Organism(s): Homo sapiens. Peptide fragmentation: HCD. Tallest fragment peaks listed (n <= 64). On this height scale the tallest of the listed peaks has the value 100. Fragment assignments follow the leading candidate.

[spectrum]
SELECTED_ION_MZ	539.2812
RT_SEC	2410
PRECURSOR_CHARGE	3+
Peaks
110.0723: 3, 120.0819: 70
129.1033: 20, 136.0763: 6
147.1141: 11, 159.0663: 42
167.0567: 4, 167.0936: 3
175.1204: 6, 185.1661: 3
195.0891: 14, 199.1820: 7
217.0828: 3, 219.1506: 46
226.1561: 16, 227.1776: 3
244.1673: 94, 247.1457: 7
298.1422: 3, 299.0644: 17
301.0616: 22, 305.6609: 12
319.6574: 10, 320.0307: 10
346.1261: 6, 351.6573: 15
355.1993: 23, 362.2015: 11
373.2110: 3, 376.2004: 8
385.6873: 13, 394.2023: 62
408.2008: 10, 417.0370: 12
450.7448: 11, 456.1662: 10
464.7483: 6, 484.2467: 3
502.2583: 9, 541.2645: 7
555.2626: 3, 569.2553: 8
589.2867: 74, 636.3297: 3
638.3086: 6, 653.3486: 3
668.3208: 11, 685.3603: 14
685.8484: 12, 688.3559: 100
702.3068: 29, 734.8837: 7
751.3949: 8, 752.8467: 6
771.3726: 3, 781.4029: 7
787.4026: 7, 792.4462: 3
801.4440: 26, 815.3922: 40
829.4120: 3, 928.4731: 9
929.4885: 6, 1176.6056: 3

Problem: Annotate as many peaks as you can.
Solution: 147.1141 = y1 +K, 244.1673 = y2 +P, 373.2110 = y3 +E, 502.2583 = y4 +E, 589.2867 = y5 +S, 688.3559 = y6 +V, 801.4440 = y7 +L, 734.8837 = y13^2, 247.1457 = b2 +FV, 702.3068 = b6, 351.6573 = b6^2, 815.3922 = b7 +L, 408.2008 = b7^2, 928.4731 = b8 +L, 129.1033 = y1-H2O, 226.1561 = y2-H2O, 355.1993 = y3-H2O, 484.2467 = y4-H2O, 638.3086 = b6-CH4SO, 751.3949 = b7-CH4SO, 219.1506 = a2, 787.4026 = a7, 167.0936 = internal GH-CO, 195.0891 = internal GH, 199.1820 = internal LL-CO, 217.0828 = internal SE, 227.1776 = internal LL, 346.1261 = internal SEE, 456.1662 = internal GHNM[Oxidation], 110.0723 = imm H, 120.0819 = imm F

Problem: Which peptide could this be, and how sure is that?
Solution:
1) FVGHNM[Oxidation]LLVSEEPK	99%

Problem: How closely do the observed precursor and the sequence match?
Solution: Calculation gives m/z 539.2765, hence an error of +8.8 ppm.

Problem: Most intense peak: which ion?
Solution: mz=688.3559; ion=y6; description=the last 6 residues (VSEEPK), charge 1+

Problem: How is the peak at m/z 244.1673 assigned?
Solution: The peak at m/z 244.1673 belongs to y2, i.e. the last 2 residues (PK), charge 1+.